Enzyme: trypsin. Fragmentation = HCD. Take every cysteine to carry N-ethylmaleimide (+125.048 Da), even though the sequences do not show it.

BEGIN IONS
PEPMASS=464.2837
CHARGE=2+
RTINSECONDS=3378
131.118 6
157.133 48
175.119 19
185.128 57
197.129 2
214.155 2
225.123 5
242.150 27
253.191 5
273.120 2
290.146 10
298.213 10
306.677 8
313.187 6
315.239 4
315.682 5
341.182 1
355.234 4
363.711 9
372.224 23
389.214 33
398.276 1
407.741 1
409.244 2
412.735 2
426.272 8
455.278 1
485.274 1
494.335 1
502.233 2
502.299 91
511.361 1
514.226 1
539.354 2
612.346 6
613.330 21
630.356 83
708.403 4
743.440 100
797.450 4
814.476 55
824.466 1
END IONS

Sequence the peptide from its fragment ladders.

The precursor ion (m/z 464.2837, charge 2+) has a neutral mass of 926.553 Da.

The y ions, taken from the C-terminus, build up from water plus a proton (19.018):
y1 175.119: +156.101 = R
y2 290.146: +115.027 = D
y3 389.214: +99.068 = V
y4 502.299: +113.085 = L/I
y5 630.356: +128.057 = Q
y6 743.440: +113.084 = L/I
y7 814.476: +71.036 = A
From the end of the y ladder to the whole peptide (MH+): 113.08 = L/I

b ladder (N-terminus first), start = proton (1.007):
b2 185.128: +184.121 = a gap that could be A + L/I
b3 298.213: +113.085 = L/I
b4 426.272: +128.059 = Q
b5 539.354: +113.082 = L/I
How far from the last b ion to MH+ minus water? 370.20 = an unresolved gap

The peptide in the match is LALQLVDR, at 926.555 Da by calculation. The mass differences alone cannot distinguish L from I.

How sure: 0.99
Annotation:
* 157.133 = a2
* 175.119 = y1
* 185.128 = b2
* 214.155 = int LQ-CO
* 242.150 = int LQ
* 273.120 = y2-NH3
* 290.146 = y2
* 298.213 = b3
* 306.677 = y5-H2O++
* 313.187 = int ALQ
* 315.682 = y5++
* 355.234 = int LQL
* 363.711 = y6-NH3++
* 372.224 = y6++
* 389.214 = y3
* 398.276 = a4
* 407.741 = y7++
* 409.244 = b4-NH3
* 426.272 = b4
* 455.278 = prec-H2O++
* 485.274 = y4-NH3
* 502.299 = y4
* 511.361 = a5
* 539.354 = b5
* 612.346 = y5-H2O
* 613.330 = y5-NH3
* 630.356 = y5
* 743.440 = y6
* 797.450 = y7-NH3
* 814.476 = y7